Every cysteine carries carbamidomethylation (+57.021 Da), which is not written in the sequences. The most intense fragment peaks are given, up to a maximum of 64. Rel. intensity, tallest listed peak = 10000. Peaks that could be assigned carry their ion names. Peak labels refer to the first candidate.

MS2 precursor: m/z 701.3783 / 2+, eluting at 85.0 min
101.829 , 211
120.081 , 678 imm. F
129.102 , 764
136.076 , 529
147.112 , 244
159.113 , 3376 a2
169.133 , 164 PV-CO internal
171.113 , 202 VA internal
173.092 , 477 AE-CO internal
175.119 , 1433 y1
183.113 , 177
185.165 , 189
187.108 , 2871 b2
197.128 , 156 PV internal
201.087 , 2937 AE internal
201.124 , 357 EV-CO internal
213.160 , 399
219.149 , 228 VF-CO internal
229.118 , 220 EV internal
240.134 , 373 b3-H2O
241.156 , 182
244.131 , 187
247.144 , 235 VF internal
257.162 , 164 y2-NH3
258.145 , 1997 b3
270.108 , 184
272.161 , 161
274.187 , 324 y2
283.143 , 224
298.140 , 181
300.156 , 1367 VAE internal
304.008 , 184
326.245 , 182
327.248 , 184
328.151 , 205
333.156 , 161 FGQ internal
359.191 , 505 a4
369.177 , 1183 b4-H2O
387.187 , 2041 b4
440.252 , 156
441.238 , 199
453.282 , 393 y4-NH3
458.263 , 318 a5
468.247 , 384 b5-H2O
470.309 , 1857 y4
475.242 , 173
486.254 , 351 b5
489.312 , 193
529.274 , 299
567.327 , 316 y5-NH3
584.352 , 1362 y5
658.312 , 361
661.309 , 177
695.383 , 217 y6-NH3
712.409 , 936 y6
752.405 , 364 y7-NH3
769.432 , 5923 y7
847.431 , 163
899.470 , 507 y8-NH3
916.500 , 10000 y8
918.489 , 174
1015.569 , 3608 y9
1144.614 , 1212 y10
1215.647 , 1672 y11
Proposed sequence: SVAEVFGQNPVVR, confident
Calculated mass: 1400.7412 Da
Mass error: +0.6 ppm
Bonds covered: 10 of 12
Organism: Helicobacter cinaedi
Neutral mass: 1400.742 Da
Stretches of unproven order: S1-V2, P10-V11

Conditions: The material is from Helicobacter cinaedi CCUG 18818 = ATCC BAA-847. Proteolysis was carried out with trypsin. Which instrument? Q Exactive HF.